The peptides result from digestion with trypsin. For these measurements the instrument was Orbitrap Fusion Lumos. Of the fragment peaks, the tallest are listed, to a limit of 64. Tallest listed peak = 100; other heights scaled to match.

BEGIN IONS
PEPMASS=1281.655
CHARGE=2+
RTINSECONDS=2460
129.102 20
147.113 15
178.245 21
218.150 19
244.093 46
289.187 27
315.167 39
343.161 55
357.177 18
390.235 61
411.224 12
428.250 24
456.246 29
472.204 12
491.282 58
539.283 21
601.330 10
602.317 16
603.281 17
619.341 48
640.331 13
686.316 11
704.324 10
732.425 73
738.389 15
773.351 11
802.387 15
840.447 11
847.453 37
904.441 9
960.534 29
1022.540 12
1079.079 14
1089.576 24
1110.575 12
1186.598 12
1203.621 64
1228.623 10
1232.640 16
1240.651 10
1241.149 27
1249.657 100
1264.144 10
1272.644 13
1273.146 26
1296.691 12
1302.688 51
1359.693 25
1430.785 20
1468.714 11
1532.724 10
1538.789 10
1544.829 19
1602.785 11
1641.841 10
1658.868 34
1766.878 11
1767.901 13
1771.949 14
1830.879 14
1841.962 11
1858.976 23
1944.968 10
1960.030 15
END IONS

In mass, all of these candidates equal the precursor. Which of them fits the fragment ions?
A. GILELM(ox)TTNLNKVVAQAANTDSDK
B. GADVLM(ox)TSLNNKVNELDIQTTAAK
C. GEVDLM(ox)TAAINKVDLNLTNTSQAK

Option B.

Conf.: confident
Ions assigned: prec-CH4SO++ (1249.657); y7 (732.425); y11 (1203.621); y4 (390.235); y5 (491.282); b4 (343.161); y12 (1302.688); y6 (619.341); b3 (244.093); a4 (315.167); y8 (847.453); y15 (1658.868); b5 (456.246); y9 (960.534); y3 (289.187); prec-NH3++ (1273.146); b13 (1359.693); y10 (1089.576); a5 (428.250); y17 (1858.976); b6-CH4SO (539.283); y1-H2O (129.102); y13 (1430.785); y14 (1544.829); y2 (218.150); int NEL (357.177); b6 (603.281); y6-NH3 (602.317); y1 (147.113); y18 (1960.030); y16 (1771.949); b17 (1830.879); b7-CH4SO (640.331); prec-H2O++ (1272.644); y11-NH3 (1186.598); y20++ (1110.575); int NELD (472.204); y17-NH3 (1841.962); b15 (1602.785); b8-H2O (773.351); b7-H2O (686.316); b9-CH4SO (840.447); y6-H2O (601.330); b15-CH4SO (1538.789); y15-NH3 (1641.841); b7 (704.324); b9 (904.441)